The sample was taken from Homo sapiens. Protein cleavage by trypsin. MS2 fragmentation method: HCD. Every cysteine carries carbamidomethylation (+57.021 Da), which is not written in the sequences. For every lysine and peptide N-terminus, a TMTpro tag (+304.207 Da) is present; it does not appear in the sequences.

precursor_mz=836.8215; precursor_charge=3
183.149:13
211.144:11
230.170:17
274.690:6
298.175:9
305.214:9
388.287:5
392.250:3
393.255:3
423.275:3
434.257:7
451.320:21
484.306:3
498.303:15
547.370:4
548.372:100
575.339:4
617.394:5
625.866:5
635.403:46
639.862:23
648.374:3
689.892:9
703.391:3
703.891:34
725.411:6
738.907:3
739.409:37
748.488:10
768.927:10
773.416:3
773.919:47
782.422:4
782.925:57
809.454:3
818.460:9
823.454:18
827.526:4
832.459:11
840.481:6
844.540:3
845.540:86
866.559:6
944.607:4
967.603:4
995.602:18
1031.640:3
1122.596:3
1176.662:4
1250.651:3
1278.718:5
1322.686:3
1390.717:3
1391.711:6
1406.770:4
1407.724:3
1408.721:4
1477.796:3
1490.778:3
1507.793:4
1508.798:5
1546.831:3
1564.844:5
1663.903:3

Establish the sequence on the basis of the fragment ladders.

Precursor m/z = 836.8215, charge = 3+, neutral mass = 2507.443 Da.

Beginning at water plus a proton (19.018), read the y ions from the C-terminus:
y1 451.320: +432.302 = K(+304.21)
y2 548.372: +97.052 = P
y3 635.403: +87.031 = S
y4 748.488: +113.085 = L/I
y5 845.540: +97.052 = P
y6 944.607: +99.067 = V
y7 1031.640: +87.033 = S
Delta (MH+ - last y): 1476.81 = unidentified residues

Reading the b ions from the N-terminus, with a proton (1.007) as the start:
b1 434.257: +433.250 = E with the terminal +304.21
b2 866.559: +432.302 = K(+304.21)
b3 995.602: +129.043 = E
b(n) 1278.718: +283.116 = perhaps P + W (order unknown)
b(n) 1406.770: +128.052 = Q
b(n) 1564.844: +158.074 = perhaps A + S, or G + T (order unknown)
b(n) 1663.903: +99.059 = V

Across the two ladders, b 1406.770 to the complement of y 1031.640: 71.05 = A

These steps get as far as EKE<gap 283.116>QASVPLSPK, leaving the gaps open. Read L as L or I.

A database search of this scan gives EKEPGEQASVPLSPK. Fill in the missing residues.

283.116: PGE, 283.117 by calculation
Its calculated mass is 2507.442 Da, and the precursor gives 2507.443.

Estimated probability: 0.99
Fragment ions: {"183.149": "internal PL-28", "211.144": "internal PL", "274.690": "y2^2", "298.175": "internal PLS", "305.214": "cleaved tag", "423.275": "y5^2", "434.257": "b1", "451.320": "y1", "498.303": "b3^2", "548.372": "y2", "575.339": "b5^2", "617.394": "y3-18", "635.403": "y3", "639.862": "b6^2", "703.891": "b7^2", "739.409": "b8^2", "748.488": "y4", "773.919": "b9-18^2", "782.925": "b9^2", "823.454": "b10-18^2", "827.526": "y5-18", "832.459": "b10^2", "845.540": "y5", "866.559": "b2", "944.607": "y6", "967.603": "a3", "995.602": "b3", "1031.640": "y7", "1278.718": "b6", "1406.770": "b7", "1546.831": "b9-18", "1564.844": "b9", "1663.903": "b10"}